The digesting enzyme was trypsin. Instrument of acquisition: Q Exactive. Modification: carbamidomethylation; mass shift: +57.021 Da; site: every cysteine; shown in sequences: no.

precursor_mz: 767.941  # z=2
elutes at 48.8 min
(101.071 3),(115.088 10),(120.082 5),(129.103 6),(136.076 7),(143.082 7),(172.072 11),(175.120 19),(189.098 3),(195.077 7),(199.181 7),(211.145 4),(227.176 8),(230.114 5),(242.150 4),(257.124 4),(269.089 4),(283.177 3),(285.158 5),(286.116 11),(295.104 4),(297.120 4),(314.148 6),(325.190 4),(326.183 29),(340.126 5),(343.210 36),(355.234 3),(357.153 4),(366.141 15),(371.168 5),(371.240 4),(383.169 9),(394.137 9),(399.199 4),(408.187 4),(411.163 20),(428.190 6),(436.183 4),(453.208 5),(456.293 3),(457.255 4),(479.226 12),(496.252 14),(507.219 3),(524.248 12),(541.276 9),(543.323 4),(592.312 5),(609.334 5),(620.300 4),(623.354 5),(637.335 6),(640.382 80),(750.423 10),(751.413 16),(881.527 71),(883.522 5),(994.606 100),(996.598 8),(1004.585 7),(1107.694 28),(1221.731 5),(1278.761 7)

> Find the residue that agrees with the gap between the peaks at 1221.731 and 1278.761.
The two peaks differ by 57.030; this matches glycine (G), residue mass 57.021.

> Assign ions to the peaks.
175.120	y1+ +R
343.210	y3+ +PA
456.293	y4+ +I
543.323	y5+ +S
640.382	y6+ +P
881.527	y8+ +IQ
994.606	y9+ +L
1107.694	y10+ +I
1221.731	y11+ +N
1278.761	y12+ +G
143.082	b2+ +AA
257.124	b3+ +N
314.148	b4+ +G
428.190	b5+ +N
541.276	b6+ +I
326.183	y3-NH3+
623.354	y6-NH3+
751.413	y7-NH3+
297.120	b4-NH3+
411.163	b5-NH3+
524.248	b6-NH3+
637.335	b7-NH3+
750.423	b8-NH3+
115.088	a2+
172.072	internal NG
199.181	internal IL-CO
211.145	internal IP
227.176	internal IL
242.150	internal IQ
285.158	internal GNI
286.116	internal NGN
355.234	internal LIQ
357.153	internal ANGN
399.199	internal NGNI
101.071	immonium Q

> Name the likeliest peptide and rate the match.
AANGNILIQPSIPAR [confident, 99%]

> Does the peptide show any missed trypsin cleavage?
Zero missed sites.

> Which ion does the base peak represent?
The peak at m/z 994.606 is assigned to y9+, which represents the last 9 residues (LIQPSIPAR), charge 1+.